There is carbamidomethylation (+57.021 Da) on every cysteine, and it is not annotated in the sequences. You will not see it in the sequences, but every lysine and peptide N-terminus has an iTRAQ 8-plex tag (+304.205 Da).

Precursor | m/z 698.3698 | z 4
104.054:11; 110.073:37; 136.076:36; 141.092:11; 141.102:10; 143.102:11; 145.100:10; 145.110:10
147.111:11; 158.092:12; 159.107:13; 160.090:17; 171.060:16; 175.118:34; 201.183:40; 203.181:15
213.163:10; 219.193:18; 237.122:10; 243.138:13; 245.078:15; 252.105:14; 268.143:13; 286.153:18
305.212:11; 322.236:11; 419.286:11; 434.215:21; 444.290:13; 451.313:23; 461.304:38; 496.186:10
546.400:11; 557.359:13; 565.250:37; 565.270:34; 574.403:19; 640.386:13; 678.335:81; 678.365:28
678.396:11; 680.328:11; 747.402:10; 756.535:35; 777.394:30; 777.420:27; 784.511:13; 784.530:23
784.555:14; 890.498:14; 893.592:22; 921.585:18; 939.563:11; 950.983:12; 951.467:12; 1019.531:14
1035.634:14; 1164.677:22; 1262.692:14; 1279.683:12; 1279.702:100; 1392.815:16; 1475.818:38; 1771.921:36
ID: RIPIHNEDITYDELVLMMQR
Estimated confidence: very high
Mods: only the fixed ones | Elemental formula: C115[13C]7H200N33[15N]O36S2 | Theoretical neutral mass: 2789.4511 Da | Matched intensity: 62% | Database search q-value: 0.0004 | Neutral mass: 2789.450 Da | Order taken from the database: P3-I4, T10-D12, M18-Q19
What each peak is: 104.054 = imm(M), 110.073 = imm(H), 136.076 = imm(Y), 158.092 = y1-NH3, 175.118 = y1, 245.078 = ED internal, 286.153 = y2-NH3, 305.212 = whole tag, 434.215 = y3, 461.304 = b5²⁺, 546.400 = a2, 565.250 = y4, 574.403 = b2, 678.335 = y5, 756.535 = a4, 777.394 = y19³⁺, 777.420 = y6, 784.530 = b4, 890.498 = y7, 893.592 = a5, 921.585 = b5, 950.983 = b13²⁺, 1019.531 = y8, 1035.634 = b6, 1164.677 = b7, 1262.692 = b8-NH3, 1279.702 = b8, 1392.815 = b9, 1475.818 = b10-H2O, 1771.921 = b12

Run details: The analysed material came from Mus musculus. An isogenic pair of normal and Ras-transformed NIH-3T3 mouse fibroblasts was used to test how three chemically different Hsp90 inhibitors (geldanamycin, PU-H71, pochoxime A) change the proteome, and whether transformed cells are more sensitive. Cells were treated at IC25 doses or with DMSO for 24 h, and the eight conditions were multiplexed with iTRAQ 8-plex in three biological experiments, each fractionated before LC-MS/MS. Cell pellets after 24 h inhibitor or DMSO treatment; tryptic digestion, iTRAQ 8-plex labelling, peptide fractionation, LC-MS/MS on TripleTOF 5600, quantification with ProteinPilot. Sample details: material: cultured fibroblast cells; time: 24 h treatment; medium: DMEM with 10% fetal bovine serum; mixed in run: normal NIH-3T3 and Ras-transformed NIH-3T3 cells treated with vehicle (DMSO), geldanamycin, PU-H71 or pochoxime A. Digestion protease: trypsin. Analysis was carried out on TripleTOF 5600.